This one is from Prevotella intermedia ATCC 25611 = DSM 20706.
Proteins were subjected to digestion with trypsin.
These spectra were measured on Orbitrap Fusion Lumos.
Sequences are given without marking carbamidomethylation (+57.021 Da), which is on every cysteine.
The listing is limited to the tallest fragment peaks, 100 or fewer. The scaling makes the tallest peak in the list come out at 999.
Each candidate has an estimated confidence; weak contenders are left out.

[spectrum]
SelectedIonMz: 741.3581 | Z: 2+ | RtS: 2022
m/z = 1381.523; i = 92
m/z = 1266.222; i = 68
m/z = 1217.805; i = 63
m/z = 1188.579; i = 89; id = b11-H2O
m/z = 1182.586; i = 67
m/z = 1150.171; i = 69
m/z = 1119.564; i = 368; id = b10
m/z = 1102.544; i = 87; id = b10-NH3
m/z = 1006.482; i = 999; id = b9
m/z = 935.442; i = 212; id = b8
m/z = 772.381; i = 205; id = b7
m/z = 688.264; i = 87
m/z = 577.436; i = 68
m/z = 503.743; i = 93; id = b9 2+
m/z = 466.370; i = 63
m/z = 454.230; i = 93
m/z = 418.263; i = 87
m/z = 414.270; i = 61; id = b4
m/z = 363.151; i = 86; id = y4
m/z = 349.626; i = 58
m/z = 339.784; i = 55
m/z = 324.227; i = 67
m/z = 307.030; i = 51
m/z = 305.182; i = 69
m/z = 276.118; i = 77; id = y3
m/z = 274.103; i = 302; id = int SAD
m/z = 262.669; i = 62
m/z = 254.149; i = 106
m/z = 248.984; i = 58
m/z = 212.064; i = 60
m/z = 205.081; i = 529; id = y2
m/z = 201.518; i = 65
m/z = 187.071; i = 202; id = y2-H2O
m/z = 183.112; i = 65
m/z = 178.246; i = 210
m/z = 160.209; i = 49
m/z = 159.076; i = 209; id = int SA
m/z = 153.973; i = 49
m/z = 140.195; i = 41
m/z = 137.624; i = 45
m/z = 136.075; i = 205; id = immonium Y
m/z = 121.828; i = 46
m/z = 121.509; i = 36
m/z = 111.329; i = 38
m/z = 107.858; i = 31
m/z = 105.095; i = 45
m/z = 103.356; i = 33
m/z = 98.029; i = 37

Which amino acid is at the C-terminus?
Alanine, symbol A.

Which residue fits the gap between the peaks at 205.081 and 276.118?
The spacing of 71.037 matches alanine (A), whose residue mass is 71.037.

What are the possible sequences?
KTLAENDYALSADA, 0.99

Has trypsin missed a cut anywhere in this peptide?
1 in total, after K1.

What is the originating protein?
Trypsin (CTM58_04345, A0A2M8TTV5), residues 956 to 969 (shared; other genes: 12).